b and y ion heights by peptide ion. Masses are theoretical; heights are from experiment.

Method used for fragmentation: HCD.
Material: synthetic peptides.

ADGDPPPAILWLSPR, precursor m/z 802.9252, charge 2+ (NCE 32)
- 175.119 [20] (y1)
- 187.071 [100] (b2)
- 244.093 [50] (b3)
- 272.172 [40] (y2)
- 359.120 [110] (b4)
- 359.204 [70] (y3)
- 456.173 [90] (b5)
- 472.288 [60] (y4)
- 526.816 [130] (y9++)
- 553.225 [50] (b6)
- 575.343 [999] (y10++)
- 623.869 [889] (y11++)
- 658.367 [150] (y5)
- 721.315 [10] (b8)
- 771.451 [170] (y6)
- 834.399 [20] (b9)
- 884.535 [100] (y7)
- 955.572 [60] (y8)
- 1052.625 [470] (y9)
- 1149.678 [490] (y10)
- 1246.731 [340] (y11)

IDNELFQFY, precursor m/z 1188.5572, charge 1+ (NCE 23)
- 329.150 [50] (y2)
- 457.208 [110] (y3)
- 472.204 [230] (b4)
- 585.288 [230] (b5)
- 604.277 [170] (y4)
- 717.361 [50] (y5)
- 732.356 [350] (b6)
- 846.403 [40] (y6)
- 860.415 [569] (b7)
- 960.446 [70] (y7)
- 1007.483 [999] (b8)

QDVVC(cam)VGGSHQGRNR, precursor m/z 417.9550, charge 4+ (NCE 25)
- 175.119 [20] (y1)
- 244.093 [20] (b2)
- 304.490 [10] (y8+++)
- 323.497 [100] (y9+++)
- 343.161 [40] (b3)
- 356.520 [30] (y10+++)
- 384.205 [20] (y6++)
- 409.863 [100] (y11+++)
- 427.721 [20] (y7++)
- 442.230 [50] (b4)
- 442.886 [50] (y12+++)
- 456.231 [150] (y8++)
- 484.742 [999] (y9++)
- 534.276 [200] (y10++)
- 602.260 [40] (b5)
- 614.292 [170] (y11++)
- 663.826 [40] (y12++)

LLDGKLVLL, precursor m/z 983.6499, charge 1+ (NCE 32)
- 227.175 [120] (b2)
- 245.186 [20] (y2)
- 342.202 [150] (b3)
- 399.224 [110] (b4)
- 527.319 [549] (b5)
- 585.433 [30] (y5)
- 640.403 [999] (b6)
- 642.455 [60] (y6)
- 739.471 [949] (b7)
- 757.482 [30] (y7)
- 852.555 [400] (b8)
- 870.566 [10] (y8)

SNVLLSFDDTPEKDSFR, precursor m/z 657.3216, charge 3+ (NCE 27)
- 175.119 [20] (y1)
- 202.082 [779] (b2)
- 301.151 [509] (b3)
- 409.219 [80] (y3)
- 414.235 [150] (b4)
- 439.722 [50] (y7++)
- 490.246 [70] (y8++)
- 524.246 [20] (y4)
- 527.319 [50] (b5)
- 547.759 [50] (y9++)
- 605.273 [80] (y10++)
- 652.341 [40] (y5)
- 678.807 [210] (y11++)
- 722.323 [899] (y12++)
- 778.865 [999] (y13++)
- 835.407 [769] (y14++)
- 876.446 [10] (b8)
- 878.437 [170] (y7)
- 884.941 [230] (y15++)
- 979.484 [60] (y8)
- 1094.511 [40] (y9)
- 1209.538 [40] (y10)
- 1356.607 [10] (y11)
- 1443.639 [20] (y12)